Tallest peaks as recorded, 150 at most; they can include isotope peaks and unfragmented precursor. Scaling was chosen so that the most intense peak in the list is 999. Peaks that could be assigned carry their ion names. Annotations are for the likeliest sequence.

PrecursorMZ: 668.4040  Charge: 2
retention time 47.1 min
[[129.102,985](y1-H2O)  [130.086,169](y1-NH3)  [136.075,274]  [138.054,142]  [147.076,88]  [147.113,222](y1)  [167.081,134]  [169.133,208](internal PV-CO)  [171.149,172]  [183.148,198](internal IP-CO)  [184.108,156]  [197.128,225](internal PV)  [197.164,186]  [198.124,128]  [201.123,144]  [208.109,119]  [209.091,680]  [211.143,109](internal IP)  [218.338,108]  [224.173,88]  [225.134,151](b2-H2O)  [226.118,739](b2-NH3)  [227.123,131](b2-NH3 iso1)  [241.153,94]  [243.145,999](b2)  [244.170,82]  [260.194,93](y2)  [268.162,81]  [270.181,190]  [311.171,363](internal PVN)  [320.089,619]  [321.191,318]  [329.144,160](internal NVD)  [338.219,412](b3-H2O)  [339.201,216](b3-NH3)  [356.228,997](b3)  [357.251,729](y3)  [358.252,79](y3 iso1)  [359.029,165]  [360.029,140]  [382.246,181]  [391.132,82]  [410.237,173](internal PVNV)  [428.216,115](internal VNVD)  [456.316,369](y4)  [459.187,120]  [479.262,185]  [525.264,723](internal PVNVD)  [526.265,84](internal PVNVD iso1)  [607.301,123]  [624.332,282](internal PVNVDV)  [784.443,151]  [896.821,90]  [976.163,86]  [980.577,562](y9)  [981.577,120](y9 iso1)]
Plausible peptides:
1. NKIPVNVDVPIK: firm
Chemical formula: C61H106N16O17 | Calculated monoisotopic mass: 1334.7922 Da | Mass error: +0.9 ppm | Intensity explained: 65% | Bonds covered: 6 of 11 | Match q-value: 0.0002 | Observed mass: 1334.793 Da | Cleavage: one end was not made by the enzyme | Order not fixed by the main ion series: N1-K2, P4-D8

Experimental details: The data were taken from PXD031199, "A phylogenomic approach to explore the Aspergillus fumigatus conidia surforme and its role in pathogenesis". Trypsin shaving of 1e9 conidia for 5 min at 37 C, filtered, acidified, dried; nanoLC (C18, 90 min gradient) on Q Exactive HF, Top15 DDA, positive mode. Recorded for this sample: material: conidial surface peptides (trypsin shaving); medium: potato dextrose agar. The proteins were cleaved with trypsin. For these measurements the instrument was Q Exactive HF.